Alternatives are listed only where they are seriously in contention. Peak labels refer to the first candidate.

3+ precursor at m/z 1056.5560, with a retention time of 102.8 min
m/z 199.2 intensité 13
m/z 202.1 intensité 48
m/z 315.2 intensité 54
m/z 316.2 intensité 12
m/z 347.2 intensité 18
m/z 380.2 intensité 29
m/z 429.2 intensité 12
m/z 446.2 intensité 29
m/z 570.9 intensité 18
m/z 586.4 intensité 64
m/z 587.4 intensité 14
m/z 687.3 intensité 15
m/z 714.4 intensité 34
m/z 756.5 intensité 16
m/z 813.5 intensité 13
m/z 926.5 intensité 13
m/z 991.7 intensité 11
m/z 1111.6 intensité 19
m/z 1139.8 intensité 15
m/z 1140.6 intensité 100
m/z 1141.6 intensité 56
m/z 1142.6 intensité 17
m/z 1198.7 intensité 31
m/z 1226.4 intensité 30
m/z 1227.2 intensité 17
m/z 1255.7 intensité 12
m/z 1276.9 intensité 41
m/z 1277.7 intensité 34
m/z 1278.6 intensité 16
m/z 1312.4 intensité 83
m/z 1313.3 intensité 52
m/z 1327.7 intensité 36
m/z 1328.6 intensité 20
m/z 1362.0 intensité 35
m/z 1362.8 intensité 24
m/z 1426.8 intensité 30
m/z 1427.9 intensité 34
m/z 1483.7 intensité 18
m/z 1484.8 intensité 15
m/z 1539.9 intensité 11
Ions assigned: 1140.6 [y(9)], 1312.4 [y(23)++], 1141.6 [y(9) iso1], 315.2 [b(3)], 202.1 [b(2)], 1276.9 [y(22)++], 1362.0 [y(24)++], 1226.4 [y(21)++], 446.2 [b(4)], 570.9 [y(9)++], 1483.7 [y(26)++], 756.5 [y(6)], 1255.7 [y(10)], 429.2 [b(4)-NH3 or y(7)++], 991.7 [y(16)++]
Peptide call: SNLMVATGDLAIRFPNLVDPWTPHLYAR
How sure: strong, 90%
Close rivals: n/a
Mods: none | Calculated mass: 3166.6386 Da | Backbone bonds with an ion: 10 of 27 | Protein: Condensin complex subunit 1 (NCAPD2, Q15021) | Protein positions: 1073-1100 | Protein's organism: Homo sapiens

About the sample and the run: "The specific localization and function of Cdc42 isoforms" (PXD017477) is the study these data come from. The sample was prepared from Homo sapiens. Sample details: strain: HEK; material: cell lysate; extract: GFP-Trap immunoprecipitation, on-bead trypsin/LysC digest; time: 2 days after transfection. The protease used was trypsin. Note that the data were acquired on Orbitrap Fusion with HCD fragmentation. Fragment masses are of low resolution, good to about 0.5 m/z.